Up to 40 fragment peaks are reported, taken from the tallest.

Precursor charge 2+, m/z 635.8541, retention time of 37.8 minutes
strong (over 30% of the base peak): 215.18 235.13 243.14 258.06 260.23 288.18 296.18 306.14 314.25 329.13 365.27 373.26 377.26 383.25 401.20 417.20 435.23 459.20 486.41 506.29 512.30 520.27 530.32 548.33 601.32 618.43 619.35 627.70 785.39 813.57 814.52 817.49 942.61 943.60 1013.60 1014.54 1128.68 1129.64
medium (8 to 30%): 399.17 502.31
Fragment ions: b2+ = 258.06 | y2+ = 260.23 | b3+ = 329.13 | y3+ = 373.26 | y4+ = 486.41 | b7+ = 785.39 | y7+ = 813.57 | y7+ 13C = 814.52 | y8+ = 942.61 | y8+ 13C = 943.60 | y9+ = 1013.60 | y10+ = 1128.68 | y10+ 13C = 1129.64
Best match: [Carbamyl]-VDAENNVLLIK (confidence 0.80)
Neutral mass: 1269.694 Da

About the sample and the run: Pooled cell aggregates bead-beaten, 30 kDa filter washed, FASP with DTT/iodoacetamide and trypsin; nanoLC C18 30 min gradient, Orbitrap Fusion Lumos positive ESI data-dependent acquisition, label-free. The sample: organism: enrichment culture (Acetobacterium wieringae and Comamonas sp.); material: cells; medium: H2/bicarbonate minimal medium; treatment: no isoprene; time: 10 days. Digestion of the proteins employed trypsin. Peptides were fragmented with HCD and the spectra were recorded on Orbitrap Fusion Lumos. Fragment tolerance: 0.5 m/z.